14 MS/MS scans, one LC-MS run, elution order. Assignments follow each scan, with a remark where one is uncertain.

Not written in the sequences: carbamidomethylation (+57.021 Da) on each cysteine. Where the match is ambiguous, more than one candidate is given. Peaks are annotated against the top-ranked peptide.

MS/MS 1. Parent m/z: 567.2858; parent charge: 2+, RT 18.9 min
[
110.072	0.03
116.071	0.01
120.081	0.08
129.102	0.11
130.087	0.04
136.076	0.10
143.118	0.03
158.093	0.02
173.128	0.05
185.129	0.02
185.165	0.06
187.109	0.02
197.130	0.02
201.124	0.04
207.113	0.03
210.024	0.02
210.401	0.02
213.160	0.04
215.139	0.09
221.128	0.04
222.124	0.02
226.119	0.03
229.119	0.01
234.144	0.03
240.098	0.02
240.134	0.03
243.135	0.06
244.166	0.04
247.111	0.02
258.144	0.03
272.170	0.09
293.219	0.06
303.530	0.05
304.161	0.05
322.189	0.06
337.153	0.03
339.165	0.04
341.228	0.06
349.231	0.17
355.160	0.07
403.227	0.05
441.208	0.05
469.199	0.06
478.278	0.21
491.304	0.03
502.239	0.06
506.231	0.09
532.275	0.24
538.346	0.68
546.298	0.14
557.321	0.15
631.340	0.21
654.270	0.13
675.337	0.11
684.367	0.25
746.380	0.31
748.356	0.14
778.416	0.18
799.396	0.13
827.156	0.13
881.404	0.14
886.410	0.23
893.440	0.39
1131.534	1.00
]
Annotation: no ion series assigned
Rank 1: unknown

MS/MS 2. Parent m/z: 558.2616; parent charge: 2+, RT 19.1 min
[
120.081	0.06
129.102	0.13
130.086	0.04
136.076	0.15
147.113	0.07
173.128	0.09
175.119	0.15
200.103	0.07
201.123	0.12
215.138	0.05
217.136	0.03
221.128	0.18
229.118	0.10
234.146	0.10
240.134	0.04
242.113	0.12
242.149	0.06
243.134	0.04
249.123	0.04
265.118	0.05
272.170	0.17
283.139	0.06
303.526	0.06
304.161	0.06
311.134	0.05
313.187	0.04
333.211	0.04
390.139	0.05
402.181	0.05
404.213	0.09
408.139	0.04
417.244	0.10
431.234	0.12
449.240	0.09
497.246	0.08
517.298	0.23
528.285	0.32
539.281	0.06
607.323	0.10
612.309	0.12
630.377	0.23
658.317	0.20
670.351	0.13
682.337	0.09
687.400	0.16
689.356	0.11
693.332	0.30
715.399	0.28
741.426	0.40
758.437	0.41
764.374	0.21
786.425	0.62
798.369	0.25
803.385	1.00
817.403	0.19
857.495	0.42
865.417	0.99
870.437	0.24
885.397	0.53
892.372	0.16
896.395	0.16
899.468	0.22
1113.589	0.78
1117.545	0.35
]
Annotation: no ion series assigned
Rank 1: no reliable match

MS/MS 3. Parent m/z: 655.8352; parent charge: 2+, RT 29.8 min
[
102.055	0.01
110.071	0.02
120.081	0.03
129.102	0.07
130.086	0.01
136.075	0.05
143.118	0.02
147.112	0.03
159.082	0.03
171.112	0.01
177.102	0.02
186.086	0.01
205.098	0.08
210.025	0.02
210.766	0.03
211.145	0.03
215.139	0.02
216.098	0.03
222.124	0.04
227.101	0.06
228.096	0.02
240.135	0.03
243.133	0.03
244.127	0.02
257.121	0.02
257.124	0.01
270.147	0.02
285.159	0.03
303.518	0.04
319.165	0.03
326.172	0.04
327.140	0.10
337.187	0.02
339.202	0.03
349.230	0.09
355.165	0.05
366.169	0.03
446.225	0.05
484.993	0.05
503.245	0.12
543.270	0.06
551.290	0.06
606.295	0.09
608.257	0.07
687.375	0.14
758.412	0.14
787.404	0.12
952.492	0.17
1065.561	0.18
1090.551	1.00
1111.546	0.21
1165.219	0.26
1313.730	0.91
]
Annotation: no ion series assigned
Rank 1: unidentified

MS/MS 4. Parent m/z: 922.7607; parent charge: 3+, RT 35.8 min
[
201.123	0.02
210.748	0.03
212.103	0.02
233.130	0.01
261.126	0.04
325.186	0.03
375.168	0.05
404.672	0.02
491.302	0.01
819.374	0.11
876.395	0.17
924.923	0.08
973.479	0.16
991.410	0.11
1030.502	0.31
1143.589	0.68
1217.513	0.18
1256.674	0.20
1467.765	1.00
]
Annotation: no ion series assigned
Rank 1: none found

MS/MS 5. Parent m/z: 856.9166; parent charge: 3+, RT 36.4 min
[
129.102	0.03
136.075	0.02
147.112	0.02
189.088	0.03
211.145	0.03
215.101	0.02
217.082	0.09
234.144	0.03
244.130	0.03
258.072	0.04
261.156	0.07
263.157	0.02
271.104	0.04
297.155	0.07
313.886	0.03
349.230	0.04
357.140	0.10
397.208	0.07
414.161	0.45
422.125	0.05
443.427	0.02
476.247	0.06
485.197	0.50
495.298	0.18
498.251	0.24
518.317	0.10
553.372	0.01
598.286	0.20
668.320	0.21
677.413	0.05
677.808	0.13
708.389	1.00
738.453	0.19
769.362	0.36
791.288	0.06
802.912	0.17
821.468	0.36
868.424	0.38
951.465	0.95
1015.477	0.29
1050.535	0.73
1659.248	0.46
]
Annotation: no ion series assigned
Rank 1: not identified

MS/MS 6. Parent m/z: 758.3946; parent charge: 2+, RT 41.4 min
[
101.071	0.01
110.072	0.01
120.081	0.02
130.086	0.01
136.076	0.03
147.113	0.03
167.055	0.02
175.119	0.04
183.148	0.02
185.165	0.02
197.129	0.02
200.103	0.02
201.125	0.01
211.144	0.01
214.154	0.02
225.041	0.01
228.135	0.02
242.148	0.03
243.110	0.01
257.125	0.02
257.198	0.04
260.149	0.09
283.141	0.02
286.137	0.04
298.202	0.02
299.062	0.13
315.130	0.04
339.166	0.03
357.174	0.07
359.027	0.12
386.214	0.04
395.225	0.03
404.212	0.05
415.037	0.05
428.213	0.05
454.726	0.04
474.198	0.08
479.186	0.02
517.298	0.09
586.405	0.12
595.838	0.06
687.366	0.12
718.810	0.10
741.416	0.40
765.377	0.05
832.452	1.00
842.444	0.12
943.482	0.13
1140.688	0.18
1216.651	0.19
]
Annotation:
y1: 147.113
y8: 832.452
b3: 242.148
b4: 357.174
b5: 428.213
y1-NH3: 130.086
y9-NH3: 943.482
b4-H2O: 339.166
a2: 101.071
a3: 214.154
int. QPG: 283.141
int. GLD: 286.137
int. DAQ: 315.130
int. PGGFD: 474.198
F immonium: 120.081
Rank 1: AGLDAQQPGGFDLVK, medium

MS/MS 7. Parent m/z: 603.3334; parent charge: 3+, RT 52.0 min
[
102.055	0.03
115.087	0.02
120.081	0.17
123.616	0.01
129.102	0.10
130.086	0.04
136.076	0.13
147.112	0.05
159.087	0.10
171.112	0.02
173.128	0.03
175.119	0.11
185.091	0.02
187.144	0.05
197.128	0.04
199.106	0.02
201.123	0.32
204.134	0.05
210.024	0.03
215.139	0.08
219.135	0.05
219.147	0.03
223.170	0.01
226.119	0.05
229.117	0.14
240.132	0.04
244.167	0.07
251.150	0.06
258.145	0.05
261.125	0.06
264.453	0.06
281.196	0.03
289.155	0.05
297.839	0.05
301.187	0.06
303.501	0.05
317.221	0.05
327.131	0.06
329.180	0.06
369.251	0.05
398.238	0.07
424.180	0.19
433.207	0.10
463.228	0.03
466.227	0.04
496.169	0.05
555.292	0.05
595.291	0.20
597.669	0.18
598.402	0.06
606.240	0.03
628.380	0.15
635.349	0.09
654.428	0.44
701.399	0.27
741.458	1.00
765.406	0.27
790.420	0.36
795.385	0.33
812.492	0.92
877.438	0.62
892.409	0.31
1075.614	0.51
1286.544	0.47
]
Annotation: no ion series assigned
Rank 1: no reliable match

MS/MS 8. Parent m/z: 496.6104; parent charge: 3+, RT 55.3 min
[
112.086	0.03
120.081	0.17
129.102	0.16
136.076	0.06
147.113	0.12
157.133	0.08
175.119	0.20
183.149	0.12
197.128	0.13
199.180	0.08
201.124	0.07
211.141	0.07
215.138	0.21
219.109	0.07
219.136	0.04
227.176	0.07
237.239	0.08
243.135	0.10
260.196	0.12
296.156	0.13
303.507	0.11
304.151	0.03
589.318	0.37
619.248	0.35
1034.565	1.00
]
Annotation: no ion series assigned
Rank 1: unassigned

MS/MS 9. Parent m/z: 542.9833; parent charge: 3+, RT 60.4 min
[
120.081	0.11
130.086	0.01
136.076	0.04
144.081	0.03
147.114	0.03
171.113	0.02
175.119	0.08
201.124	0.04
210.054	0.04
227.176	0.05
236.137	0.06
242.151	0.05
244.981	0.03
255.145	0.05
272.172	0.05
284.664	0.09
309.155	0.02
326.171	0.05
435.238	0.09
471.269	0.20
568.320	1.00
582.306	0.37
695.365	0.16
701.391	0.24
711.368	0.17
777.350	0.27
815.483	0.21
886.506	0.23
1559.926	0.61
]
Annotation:
y1: 175.119
y5: 471.269
y5^2: 236.137
y6: 568.320
y6^2: 284.664
int. VPE: 326.171
F immonium: 120.081
Rank 1: VFKVPEVFIPPAGAR, low

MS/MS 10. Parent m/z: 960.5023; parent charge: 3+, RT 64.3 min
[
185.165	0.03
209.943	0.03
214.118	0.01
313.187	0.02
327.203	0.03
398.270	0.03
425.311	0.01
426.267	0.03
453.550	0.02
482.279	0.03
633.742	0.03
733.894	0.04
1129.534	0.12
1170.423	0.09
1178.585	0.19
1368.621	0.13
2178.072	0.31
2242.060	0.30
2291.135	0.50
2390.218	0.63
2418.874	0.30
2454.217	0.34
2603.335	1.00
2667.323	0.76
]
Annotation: no ion series assigned
Rank 1: not identified

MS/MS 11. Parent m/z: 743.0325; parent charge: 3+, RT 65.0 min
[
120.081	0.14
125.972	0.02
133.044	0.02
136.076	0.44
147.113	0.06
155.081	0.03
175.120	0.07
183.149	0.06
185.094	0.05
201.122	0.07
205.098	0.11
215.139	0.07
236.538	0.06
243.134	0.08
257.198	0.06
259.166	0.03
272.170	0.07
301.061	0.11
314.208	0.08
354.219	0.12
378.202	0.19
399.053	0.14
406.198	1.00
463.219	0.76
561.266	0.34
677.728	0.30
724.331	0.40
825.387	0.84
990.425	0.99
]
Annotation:
y1: 175.120
y5: 561.266
y6: 724.331
y7: 825.387
b2: 205.098
b10: 990.425
int. GP: 155.081
int. IS: 201.122
int. LT: 215.139
int. ISL: 314.208
int. LTY: 378.202
F immonium: 120.081
Y immonium: 136.076
Rank 1: FGPLM(+15.99)NEGGAVISLTYNASNR, fairly high
Protein match: Uncharacterized protein (CHLRE_06g294950v5, A0A2K3DQI2); Organism: Chlamydomonas reinhardtii

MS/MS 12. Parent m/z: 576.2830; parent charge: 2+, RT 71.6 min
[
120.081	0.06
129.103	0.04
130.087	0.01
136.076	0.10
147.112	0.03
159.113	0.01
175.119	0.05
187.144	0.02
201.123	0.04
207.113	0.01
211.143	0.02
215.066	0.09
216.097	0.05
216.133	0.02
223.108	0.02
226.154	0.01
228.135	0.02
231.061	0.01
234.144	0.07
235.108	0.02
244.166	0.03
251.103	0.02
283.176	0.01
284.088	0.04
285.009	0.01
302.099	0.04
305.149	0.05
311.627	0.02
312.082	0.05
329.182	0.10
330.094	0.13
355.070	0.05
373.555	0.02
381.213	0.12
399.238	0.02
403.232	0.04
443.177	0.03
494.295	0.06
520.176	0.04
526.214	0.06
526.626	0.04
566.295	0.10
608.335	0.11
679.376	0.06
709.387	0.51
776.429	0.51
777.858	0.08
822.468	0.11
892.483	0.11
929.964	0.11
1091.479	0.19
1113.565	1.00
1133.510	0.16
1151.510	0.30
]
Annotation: no ion series assigned
Rank 1: no reliable match

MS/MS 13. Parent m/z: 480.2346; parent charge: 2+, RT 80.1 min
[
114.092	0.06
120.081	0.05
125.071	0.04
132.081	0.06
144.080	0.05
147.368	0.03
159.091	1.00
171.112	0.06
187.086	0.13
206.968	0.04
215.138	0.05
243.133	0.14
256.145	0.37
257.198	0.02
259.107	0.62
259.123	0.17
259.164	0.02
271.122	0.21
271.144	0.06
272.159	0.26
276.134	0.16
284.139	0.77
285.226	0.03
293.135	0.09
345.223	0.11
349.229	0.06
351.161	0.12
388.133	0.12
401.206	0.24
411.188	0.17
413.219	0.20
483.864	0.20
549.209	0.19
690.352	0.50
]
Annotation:
y2: 276.134
b3: 272.159
b4: 401.206
W immonium: 159.091
Rank 1: TGLEPWWA, very low

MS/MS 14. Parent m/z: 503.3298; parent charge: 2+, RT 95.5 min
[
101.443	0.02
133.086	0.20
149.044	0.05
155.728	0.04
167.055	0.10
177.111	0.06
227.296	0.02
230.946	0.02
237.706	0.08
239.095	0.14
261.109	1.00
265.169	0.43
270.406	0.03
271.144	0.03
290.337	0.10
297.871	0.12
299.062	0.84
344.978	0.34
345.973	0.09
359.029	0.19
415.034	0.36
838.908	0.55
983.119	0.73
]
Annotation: no ion series assigned
Rank 1: unassigned

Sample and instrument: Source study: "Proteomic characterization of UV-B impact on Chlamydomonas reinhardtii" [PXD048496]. This sample is of Chlamydomonas reinhardtii origin. Cells disrupted with glass beads; membrane-enriched pellet solubilized in SDS/Laemmli, stacked in NuPAGE gel, in-gel trypsin digestion; nanoLC-MS/MS on a C18 column with 120-min gradient, Q Exactive HF, label-free. Sample conditions: material: cells, membrane-enriched pellet; treatment: UV-B; time: 16 h; medium: High Salt Medium. The proteins underwent trypsin digestion. Mass spectrometer used: Q Exactive HF.